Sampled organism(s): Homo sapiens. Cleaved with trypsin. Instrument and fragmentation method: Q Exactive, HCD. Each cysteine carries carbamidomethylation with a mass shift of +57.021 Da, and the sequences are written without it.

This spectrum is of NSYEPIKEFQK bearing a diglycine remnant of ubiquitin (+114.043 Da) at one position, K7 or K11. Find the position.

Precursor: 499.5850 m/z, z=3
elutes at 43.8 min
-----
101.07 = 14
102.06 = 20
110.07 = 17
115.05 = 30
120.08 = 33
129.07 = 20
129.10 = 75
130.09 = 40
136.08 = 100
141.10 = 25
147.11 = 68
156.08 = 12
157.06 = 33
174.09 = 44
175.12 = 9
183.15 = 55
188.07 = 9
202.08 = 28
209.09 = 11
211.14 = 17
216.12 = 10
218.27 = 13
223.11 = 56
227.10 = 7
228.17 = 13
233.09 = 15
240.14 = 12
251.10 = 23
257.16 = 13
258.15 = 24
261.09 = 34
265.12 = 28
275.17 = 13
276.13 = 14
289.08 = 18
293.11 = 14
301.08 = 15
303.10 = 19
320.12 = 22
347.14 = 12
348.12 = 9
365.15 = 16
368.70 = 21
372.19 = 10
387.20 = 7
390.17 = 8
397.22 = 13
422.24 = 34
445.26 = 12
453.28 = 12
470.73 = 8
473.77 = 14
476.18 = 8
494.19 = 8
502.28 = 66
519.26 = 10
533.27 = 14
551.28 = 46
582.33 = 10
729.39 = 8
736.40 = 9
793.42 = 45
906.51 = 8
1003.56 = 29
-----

y1 at 147.11, y3 at 422.24 and y4 at 551.28 will fit K7 but will not fit K11. Result: site K7, NSYEPIK[GG]EFQK.

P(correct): 99%
Assignments: 101.07 = imm(Q) | 102.06 = imm(E) | 120.08 = imm(F) | 129.10 = y1-18 | 130.09 = y1-17 | 136.08 = imm(Y) | 147.11 = y1 | 174.09 = a2 | 183.15 = internal PI-28 | 202.08 = b2 | 209.09 = internal EP-18 | 211.14 = internal PI | 223.11 = internal SY-28 | 227.10 = internal EP | 233.09 = internal SY-18 | 251.10 = internal SY | 257.16 = y2-18 | 258.15 = y2-17 | 265.12 = internal YE-28 | 275.17 = y2 | 276.13 = internal FQ | 293.11 = internal YE | 347.14 = b3-18 | 348.12 = b3-17 | 365.15 = b3 | 372.19 = internal K[GG]E | 390.17 = internal YEP | 397.22 = y5^2 | 422.24 = y3 | 453.28 = internal PIK[GG] | 476.18 = b4-18 | 494.19 = b4 | 502.28 = y7^2 | 519.26 = internal K[GG]EF | 533.27 = y4-18 | 551.28 = y4 | 582.33 = internal EPIK[GG] | 729.39 = internal PIK[GG]EF | 793.42 = y5 | 906.51 = y6 | 1003.56 = y7